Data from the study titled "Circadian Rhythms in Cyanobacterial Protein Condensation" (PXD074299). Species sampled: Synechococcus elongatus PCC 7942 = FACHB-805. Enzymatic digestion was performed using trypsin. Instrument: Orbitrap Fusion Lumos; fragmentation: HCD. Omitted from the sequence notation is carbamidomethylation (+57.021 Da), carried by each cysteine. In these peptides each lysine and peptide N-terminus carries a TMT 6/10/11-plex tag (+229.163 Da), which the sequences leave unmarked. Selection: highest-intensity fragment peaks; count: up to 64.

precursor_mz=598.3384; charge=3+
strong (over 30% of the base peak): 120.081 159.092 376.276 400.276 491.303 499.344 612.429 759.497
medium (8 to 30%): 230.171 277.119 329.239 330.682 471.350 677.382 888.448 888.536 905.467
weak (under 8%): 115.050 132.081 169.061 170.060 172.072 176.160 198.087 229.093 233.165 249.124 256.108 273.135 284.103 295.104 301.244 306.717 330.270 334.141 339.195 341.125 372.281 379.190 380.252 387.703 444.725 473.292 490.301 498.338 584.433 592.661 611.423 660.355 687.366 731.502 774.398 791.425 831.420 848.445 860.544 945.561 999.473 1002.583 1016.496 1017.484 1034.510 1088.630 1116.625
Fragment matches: 376.276 is y1 +K, 491.303 is y2 +D, 677.382 is y3 +W, 339.195 is y3(2+), 791.425 is y4 +N, 848.445 is y5 +G, 905.467 is y6 +G, 1034.510 is y7 +E, 329.239 is b1 +V, 400.276 is b2 +A, 499.344 is b3 +V, 612.429 is b4 +L, 759.497 is b5 +F, 888.536 is b6 +E, 945.561 is b7 +G, 1002.583 is b8 +G, 1116.625 is b9 +N, 473.292 is y2-H2O, 660.355 is y3-NH3, 330.682 is y3-NH3(2+), 774.398 is y4-NH3, 387.703 is y4-NH3(2+), 831.420 is y5-NH3, 888.448 is y6-NH3, 444.725 is y6-NH3(2+), 1016.496 is y7-H2O, 1017.484 is y7-NH3, 301.244 is a1, 372.281 is a2, 471.350 is a3, 584.433 is a4, 731.502 is a5, 860.544 is a6, 1088.630 is a9, 592.661 is parent-NH3(3+), 115.050 is internal-GG, 172.072 is internal-GN, 229.093 is internal-GGN, 249.124 is internal-FE-CO, 277.119 is internal-FE, 334.141 is internal-FEG, 120.081 is immonium F, 159.092 is immonium W, 230.171 is cleaved tag
Peptide call: VAVLFEGGNWDK
Chance of being right: 99%
PTMs: only the fixed ones | Mass error: +0.5 ppm | Backbone bonds with an ion: 11 of 11 | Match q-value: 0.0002